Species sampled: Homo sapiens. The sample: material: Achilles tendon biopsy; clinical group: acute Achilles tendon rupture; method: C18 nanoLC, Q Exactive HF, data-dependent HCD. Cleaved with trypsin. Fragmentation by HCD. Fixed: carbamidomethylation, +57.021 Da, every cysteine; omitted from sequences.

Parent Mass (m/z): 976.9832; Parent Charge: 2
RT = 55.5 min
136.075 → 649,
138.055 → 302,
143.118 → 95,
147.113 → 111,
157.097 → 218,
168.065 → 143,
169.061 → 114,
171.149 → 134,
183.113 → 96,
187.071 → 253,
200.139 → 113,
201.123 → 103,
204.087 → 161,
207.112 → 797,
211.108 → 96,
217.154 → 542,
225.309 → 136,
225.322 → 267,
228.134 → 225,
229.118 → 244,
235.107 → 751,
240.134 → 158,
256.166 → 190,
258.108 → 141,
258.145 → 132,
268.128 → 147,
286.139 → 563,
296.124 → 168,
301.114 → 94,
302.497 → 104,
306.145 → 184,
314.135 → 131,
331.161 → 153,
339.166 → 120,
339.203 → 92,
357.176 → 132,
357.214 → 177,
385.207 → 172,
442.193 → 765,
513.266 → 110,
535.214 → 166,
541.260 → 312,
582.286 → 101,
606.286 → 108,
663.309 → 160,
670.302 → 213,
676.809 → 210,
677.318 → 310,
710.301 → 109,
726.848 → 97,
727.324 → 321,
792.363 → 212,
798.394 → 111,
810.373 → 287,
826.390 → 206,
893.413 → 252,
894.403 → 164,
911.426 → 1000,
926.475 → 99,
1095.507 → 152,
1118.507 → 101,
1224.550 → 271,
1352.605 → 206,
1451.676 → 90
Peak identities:
m/z 136.075: imm(Y)
m/z 157.097: int GV
m/z 169.061: int EG-H2O
m/z 187.071: int EG
m/z 200.139: int QV-CO
m/z 201.123: int VE-CO
m/z 207.112: a2
m/z 211.108: int VE-H2O
m/z 217.154: y2
m/z 228.134: int QV
m/z 229.118: int VE
m/z 235.107: b2
m/z 256.166: int GVV
m/z 258.108: int EQ
m/z 268.128: int TPS-H2O
m/z 286.139: int TPS
m/z 296.124: int PSE-H2O
m/z 301.114: int AND
m/z 306.145: b3
m/z 314.135: int PSE
m/z 339.166: int EQV-H2O
m/z 357.176: int EQV
m/z 385.207: int VEGV
m/z 442.193: int PSEQ
m/z 535.214: b5
m/z 541.260: int PSEQV
m/z 663.309: b6
m/z 670.302: int PSEQVE
m/z 676.809: b12++
m/z 792.363: b7-H2O
m/z 810.373: b7
m/z 893.413: b8-H2O
m/z 894.403: b8-NH3
m/z 911.426: b8
m/z 1095.507: b10
m/z 1224.550: b11
m/z 1352.605: b12
m/z 1451.676: b13
Ranking:
1. AYANDKFTPSEQVEGVVV, almost certain
Precursor error: -0.4 ppm
Share of listed intensity explained: 73%
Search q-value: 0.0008
Organism: Homo sapiens
Cleavage: one end was not made by the enzyme
Order taken from the database: A1-Y2, N4-D5, P9-S10, E14-V16